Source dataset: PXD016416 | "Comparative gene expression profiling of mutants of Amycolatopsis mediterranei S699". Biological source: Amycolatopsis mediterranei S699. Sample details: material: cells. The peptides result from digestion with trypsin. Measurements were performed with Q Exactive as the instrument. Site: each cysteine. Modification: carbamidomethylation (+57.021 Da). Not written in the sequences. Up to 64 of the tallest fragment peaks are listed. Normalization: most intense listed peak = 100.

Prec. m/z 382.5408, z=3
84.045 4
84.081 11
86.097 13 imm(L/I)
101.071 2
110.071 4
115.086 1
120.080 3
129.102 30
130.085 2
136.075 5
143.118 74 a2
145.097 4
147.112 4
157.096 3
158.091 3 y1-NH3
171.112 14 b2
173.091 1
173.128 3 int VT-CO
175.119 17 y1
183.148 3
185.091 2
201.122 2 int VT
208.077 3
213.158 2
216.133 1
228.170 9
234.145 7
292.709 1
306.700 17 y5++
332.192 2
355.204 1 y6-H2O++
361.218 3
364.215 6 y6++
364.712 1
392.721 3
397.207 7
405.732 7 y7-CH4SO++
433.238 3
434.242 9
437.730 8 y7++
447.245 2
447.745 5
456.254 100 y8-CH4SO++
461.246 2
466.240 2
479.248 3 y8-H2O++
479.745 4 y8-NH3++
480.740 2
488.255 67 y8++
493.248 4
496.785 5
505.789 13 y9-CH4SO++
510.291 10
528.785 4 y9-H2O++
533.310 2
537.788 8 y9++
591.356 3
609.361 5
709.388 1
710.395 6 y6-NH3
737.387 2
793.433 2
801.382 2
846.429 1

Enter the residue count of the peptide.
Its length is 10 residues.

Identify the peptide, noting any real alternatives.
AVTM(+15.99)DRPALR [almost certain, 99%]